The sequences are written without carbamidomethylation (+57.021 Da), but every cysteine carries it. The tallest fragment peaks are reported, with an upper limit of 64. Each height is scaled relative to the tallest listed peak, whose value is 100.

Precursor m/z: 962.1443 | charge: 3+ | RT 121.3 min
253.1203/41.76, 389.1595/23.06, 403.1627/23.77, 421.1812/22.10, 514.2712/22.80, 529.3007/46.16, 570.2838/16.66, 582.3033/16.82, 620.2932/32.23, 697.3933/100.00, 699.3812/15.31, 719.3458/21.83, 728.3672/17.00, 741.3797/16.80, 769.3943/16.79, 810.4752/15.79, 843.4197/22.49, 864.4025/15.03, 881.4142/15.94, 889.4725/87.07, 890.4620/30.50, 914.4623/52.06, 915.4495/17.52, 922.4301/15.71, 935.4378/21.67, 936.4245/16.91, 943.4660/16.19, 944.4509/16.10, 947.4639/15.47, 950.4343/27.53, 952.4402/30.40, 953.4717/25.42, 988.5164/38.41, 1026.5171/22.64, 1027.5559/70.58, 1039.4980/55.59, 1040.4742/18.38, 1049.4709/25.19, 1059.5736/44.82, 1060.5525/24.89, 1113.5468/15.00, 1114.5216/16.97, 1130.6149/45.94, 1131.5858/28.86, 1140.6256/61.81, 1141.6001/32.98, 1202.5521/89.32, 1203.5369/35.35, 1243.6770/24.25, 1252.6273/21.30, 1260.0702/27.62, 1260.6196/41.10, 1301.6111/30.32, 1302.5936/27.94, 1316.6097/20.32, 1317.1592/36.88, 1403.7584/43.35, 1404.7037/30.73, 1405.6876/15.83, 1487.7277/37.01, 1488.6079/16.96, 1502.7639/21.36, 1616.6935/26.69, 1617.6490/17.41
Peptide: PSHFLNFALLQEGEVYSADREDLYA (fairly confident)
Modifications: none
Elemental formula: C131H190N32O42
Error: +13.7 ppm
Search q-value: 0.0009
Protein match: Pre-mRNA-processing-splicing factor 8 (PRPF8, Q6P2Q9)
Protein positions: 2311-2335
Observed mass: 2883.411 Da
Order not fixed by the main ion series: P1-L5, N6-F7, G13-E14, Y16-S17, D19-L23, Y24-A25
Assigned peaks:
y2+ 253.1203
b9++ 514.2712
b5+ 582.3033
b12++ 699.3812
b7+ 843.4197
y7+ 881.4142
b8+ 914.4623
y8+ 952.4402
b9+ 1027.5559
b10+ 1140.6256
y10+ 1202.5521
y11+ 1301.6111
y14+ 1616.6935

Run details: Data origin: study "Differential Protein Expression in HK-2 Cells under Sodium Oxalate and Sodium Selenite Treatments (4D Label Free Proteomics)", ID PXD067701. Sample species: Homo sapiens. Sample details: strain: HK-2; material: cells; treatment: sodium oxalate. Digestion: trypsin. The peptide ions were fragmented by HCD; the mass spectrometer was Q Exactive.